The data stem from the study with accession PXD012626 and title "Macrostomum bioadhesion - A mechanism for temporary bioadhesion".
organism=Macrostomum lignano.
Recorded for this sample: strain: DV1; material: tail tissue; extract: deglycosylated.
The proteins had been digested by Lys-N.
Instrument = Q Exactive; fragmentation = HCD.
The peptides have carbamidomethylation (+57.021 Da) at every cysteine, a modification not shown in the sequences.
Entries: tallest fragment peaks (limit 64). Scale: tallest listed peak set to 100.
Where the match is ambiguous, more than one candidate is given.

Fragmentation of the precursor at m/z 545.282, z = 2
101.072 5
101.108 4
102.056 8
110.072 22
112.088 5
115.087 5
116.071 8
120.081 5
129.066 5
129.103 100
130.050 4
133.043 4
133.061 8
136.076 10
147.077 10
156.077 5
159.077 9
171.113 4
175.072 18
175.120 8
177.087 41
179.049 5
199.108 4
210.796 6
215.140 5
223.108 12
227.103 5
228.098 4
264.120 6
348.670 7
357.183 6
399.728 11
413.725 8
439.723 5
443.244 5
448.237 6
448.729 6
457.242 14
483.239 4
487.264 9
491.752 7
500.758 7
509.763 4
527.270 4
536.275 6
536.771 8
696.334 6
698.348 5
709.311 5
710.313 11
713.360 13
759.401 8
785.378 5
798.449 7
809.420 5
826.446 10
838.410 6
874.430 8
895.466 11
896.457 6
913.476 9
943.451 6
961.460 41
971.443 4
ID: KSDRPELSSA (near certain, 99%)
Mods: none | Chemical formula: C44H76N14O18 | Calculated mass: 1088.5462 Da | Cleavages seen: 8 of 9 | Neutral mass: 1088.549 Da
Explained peaks: 177.087 y2 | 961.460 y9 | 175.072 int(SS) | 457.242 b8^2+ | 713.360 b6 | 895.466 b8-H2O | 826.446 b7 | 147.077 int(SS-CO) | 913.476 b8 | 159.077 y2-H2O | 487.264 b4 | 102.056 imm(E) | 413.725 b7^2+ | 759.401 y7 | 874.430 y8 | 536.771 precursor-NH3^2+ | 491.752 b9-H2O^2+ | 798.449 a7 | 348.670 b6-NH3^2+ | 500.758 b9^2+ | 696.334 b6-NH3 | 896.457 b8-NH3 | 536.275 precursor-H2O^2+ | 448.237 b8-H2O^2+ | 448.729 b8-NH3^2+ | 357.183 b6^2+ | 264.120 y3 | 943.451 y9-H2O | 227.103 int(PE) | 809.420 b7-NH3 | 112.088 imm(R-NH3) | 101.108 a1 | 199.108 b2-NH3